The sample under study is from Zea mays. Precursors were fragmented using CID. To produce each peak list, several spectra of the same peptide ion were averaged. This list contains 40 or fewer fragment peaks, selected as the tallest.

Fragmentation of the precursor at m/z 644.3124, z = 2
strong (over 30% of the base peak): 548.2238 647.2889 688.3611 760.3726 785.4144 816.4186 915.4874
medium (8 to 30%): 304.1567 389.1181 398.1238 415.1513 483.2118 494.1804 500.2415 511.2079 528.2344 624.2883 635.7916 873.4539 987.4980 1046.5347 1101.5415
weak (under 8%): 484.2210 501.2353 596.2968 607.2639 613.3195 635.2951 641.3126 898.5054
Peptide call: GENNLLVEDER (prob. 0.99)
Calculated mass: 1286.6103 Da; Cleavages seen: 7 of 10; Order not fixed by the main ion series: G1-E2, E8-D9, E10-R11
Matched peaks: 304.16: y2; 398.12: b4-17; 415.15: b4; 500.24: a5; 511.21: b5-17; 528.23: b5; 548.22: y4; 613.32: a6; 624.29: b6-17; 635.30: prec-18^2; 635.79: prec-17^2; 641.31: b6; 647.29: y5; 760.37: y6; 873.45: y7; 987.50: y8; 1101.54: y9